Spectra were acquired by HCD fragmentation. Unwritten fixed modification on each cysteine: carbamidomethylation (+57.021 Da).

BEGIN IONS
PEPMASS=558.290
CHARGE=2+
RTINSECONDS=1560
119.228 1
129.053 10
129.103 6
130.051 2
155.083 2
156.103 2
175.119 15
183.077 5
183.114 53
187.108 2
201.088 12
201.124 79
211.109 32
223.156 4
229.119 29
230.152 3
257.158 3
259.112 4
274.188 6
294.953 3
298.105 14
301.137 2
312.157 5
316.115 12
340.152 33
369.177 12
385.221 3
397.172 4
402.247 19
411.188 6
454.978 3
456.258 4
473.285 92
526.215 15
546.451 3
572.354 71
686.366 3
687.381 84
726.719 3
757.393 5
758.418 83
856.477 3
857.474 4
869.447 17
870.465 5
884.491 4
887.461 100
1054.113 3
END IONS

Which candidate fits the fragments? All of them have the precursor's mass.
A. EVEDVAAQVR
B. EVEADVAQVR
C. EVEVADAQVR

B. Matched b and y ions stand at 7 for A, 9 for B and 7 for C.

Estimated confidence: high, 99%
Peak labels:
175.119: y1+
274.188: y2+
402.247: y3+
473.285: y4+
572.354: y5+
687.381: y6+
758.418: y7+
887.461: y8+
229.119: b2+
385.221: y3-NH3+
456.258: y4-NH3+
869.447: y8-H2O+
211.109: b2-H2O+
340.152: b3-H2O+
411.188: b4-H2O+
526.215: b5-H2O+
201.124: a2+
183.077: int. EA-H2O
201.088: int. EA
298.105: int. EAD-H2O
316.115: int. EAD